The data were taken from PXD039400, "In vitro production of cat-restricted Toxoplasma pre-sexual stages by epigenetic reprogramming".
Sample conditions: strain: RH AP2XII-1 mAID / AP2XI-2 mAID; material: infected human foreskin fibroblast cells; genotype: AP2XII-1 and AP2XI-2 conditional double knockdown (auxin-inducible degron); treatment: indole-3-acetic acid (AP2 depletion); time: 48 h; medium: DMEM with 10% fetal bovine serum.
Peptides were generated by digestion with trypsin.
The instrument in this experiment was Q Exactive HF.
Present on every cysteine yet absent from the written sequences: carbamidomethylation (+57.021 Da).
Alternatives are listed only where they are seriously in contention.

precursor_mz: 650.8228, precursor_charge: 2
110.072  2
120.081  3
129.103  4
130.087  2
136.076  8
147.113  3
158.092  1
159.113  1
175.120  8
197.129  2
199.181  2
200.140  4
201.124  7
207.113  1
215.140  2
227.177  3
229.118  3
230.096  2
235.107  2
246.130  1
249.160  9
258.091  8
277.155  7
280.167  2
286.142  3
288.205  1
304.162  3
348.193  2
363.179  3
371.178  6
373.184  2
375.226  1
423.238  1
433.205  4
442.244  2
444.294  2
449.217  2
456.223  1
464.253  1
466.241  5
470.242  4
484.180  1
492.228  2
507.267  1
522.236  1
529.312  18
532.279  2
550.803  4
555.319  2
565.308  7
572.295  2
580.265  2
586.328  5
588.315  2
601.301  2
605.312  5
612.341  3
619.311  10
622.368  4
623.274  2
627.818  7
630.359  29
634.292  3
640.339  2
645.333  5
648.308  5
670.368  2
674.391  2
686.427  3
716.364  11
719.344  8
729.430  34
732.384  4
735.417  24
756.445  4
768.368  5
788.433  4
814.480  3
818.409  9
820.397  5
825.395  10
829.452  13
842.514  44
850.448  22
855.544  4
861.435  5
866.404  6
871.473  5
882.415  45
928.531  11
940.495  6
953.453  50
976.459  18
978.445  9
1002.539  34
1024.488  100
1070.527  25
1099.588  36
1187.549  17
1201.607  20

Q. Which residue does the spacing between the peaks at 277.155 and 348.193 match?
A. Gap of 71.038 observed, consistent with residue mass 71.037 for alanine (A).

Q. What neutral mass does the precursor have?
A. First m/z − 1.00728, then × 2: 1299.631 Da.

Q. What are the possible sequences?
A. IYAAGGYLEMGR (0.99)

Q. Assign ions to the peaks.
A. 136.076 [immonium Y], 158.092 [y1-NH3], 175.120 [y1], 249.160 [a2], 277.155 [b2], 348.193 [b3], 363.179 [y3], 492.228 [y4], 605.312 [y5], 768.368 [y6], 825.395 [y7], 882.415 [y8], 953.453 [y9], 1024.488 [y10], 1187.549 [y11]
Probable second peptide in the scan: VVPCLVTPVTGR [z=2] - 529.312 [y5], 630.359 [y6], 729.430 [y7], 842.514 [y8], 1002.539 [y9]